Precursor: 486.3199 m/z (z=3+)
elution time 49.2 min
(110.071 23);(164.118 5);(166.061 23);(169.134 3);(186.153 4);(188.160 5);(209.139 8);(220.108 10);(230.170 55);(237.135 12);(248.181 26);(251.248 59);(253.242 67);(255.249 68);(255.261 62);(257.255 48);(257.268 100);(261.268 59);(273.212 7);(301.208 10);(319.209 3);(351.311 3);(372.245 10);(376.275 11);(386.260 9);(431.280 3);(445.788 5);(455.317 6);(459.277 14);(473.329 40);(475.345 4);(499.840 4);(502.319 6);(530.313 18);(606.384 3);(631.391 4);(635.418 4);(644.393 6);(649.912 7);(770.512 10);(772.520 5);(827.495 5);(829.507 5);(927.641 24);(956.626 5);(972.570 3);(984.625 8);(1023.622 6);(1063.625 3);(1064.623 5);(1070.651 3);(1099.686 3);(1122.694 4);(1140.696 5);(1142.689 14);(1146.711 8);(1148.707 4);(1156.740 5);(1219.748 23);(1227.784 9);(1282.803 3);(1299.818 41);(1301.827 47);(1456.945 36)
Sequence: [TMT6plex]-AASAPK[TMT6plex]PK[TMT6plex], very likely, 90%
Chemical formula: C58[13C]12H120N13[15N]3O16
Calculated monoisotopic mass: 1455.9382 Da
Error: -0.2 ppm
Bonds covered: 6 of 7
Measured neutral mass: 1455.938 Da
Residues whose order the peaks leave open: P5-K6
What each peak is:
376.275 → y1
473.329 → y2
927.641 → y4
499.840 → y5++
1156.740 → y7
301.208 → b1
372.245 → b2
459.277 → b3
530.313 → b4
984.625 → b6
455.317 → y2-H2O
273.212 → a1
431.280 → a3
502.319 → a4
956.626 → a6
1456.945 → precursor
230.170 → cleaved tag

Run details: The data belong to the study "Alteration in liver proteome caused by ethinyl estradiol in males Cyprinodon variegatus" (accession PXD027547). organism=Cyprinodon variegatus. The sample: run type: fraction series; material: liver; sex: male; TMT mix: 5 ethinyl estradiol 100 ng/L pools and 5 solvent control (DMSO) pools; time: 7 days exposure. Protein digestion was performed with trypsin. Spectra were acquired on LTQ Orbitrap Elite.